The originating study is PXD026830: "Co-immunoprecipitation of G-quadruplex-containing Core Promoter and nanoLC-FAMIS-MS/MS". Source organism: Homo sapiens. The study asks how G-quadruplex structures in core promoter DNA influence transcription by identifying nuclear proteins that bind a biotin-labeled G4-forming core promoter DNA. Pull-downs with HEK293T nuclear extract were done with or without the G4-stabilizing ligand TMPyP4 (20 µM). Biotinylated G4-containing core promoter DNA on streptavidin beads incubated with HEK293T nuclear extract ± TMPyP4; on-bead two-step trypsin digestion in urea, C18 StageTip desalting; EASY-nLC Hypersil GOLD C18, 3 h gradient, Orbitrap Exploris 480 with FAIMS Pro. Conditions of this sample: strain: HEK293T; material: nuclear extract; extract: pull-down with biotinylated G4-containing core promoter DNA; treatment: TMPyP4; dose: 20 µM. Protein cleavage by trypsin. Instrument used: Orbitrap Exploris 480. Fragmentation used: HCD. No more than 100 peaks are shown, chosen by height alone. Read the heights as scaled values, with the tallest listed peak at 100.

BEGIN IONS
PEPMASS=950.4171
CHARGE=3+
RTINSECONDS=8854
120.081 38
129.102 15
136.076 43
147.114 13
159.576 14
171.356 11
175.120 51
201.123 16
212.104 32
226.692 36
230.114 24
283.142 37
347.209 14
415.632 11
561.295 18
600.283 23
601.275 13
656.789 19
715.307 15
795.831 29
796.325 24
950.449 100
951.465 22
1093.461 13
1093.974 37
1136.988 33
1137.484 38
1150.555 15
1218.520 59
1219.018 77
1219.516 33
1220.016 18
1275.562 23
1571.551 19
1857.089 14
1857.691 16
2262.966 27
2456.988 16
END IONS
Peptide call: AASAIYSGYIFDYDYYRDDFYDR [very likely, 90%]
Modified residues: none
Elemental formula: C133H173N29O42
Theoretical neutral mass: 2848.2293 Da
Precursor error: +0.1 ppm
Intensity explained: 55%
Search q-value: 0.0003
Species: Homo sapiens
Measured neutral mass: 2848.229 Da
Residues whose order the peaks leave open: A1-S3, A4-I5, G8-D12, Y13-D14, Y15-D18, F20-D22
Peak assignments: 120.08 (F immonium), 136.08 (Y immonium), 175.12 (y1), 212.10 (b3-H2O), 230.11 (b3), 283.14 (b4-H2O), 600.28 (y4), 656.79 (y9^2), 715.31 (y5), 795.83 (y11^2), 1093.46 (y16^2), 1136.99 (y17^2), 1137.48 (y17^2 isotope), 1218.52 (y18^2), 1219.02 (y18^2 isotope), 1219.52 (y18^2 2nd isotope), 1220.02 (y18^2 3rd isotope)